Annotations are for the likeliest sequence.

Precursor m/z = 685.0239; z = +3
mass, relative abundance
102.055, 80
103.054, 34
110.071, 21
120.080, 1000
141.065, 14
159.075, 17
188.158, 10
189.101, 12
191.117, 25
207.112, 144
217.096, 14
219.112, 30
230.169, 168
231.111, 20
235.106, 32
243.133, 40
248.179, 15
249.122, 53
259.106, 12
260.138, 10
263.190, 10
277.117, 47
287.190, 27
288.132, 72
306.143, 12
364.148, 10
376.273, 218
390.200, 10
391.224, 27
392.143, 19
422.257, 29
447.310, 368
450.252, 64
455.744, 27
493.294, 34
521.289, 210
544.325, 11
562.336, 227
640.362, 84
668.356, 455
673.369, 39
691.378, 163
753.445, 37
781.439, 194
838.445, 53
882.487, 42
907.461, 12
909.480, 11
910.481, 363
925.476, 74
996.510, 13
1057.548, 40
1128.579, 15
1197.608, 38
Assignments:
376.273: y1 +K[TMT6plex]
447.310: y2 +A
562.336: y3 +D
691.378: y4 +E
838.445: y5 +F
925.476: y6 +S
996.510: y7 +A
287.190: b1 +[TMT6plex]-G
450.252: b2 +Y
521.289: b3 +A
668.356: b4 +F
781.439: b5 +I
910.481: b6 +E
1057.548: b7 +F
1128.579: b8 +A
544.325: y3-H2O
673.369: y4-H2O
907.461: y6-H2O
1197.608: b9-H2O
422.257: a2
493.294: a3
640.362: a4
753.445: a5
882.487: a6
141.065: int. AS-H2O
159.075: int. AS
191.117: int. AF-CO
207.112: int. YA-CO
219.112: int. AF
235.106: int. YA
243.133: int. IE
249.122: int. EF-CO
259.106: int. EF-H2O
277.117: int. EF
288.132: int. FAS-H2O
306.143: int. FAS
364.148: int. SFE
390.200: int. FIE
392.143: int. FED
102.055: immonium E
120.080: immonium F
230.169: intact tag
Match: [TMT6plex]-GYAFIEFASFEDAK[TMT6plex] (prob. 99%)
Chemical formula: C92[13C]8H143N17[15N]2O27
Matched intensity: 96%
Taxon: Mus musculus
Residues whose order the peaks leave open: none

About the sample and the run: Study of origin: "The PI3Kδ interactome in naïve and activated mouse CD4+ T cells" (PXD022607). The biological material was derived from Mus musculus. The sample: material: CD4+ T cell blasts; extract: streptavidin affinity purification; mixed: p110δ-AviTag vs control pull-down, unstimulated vs TCR-stimulated. Proteolytic enzyme: trypsin. MS2 spectra: HCD, acquired on Q Exactive Plus.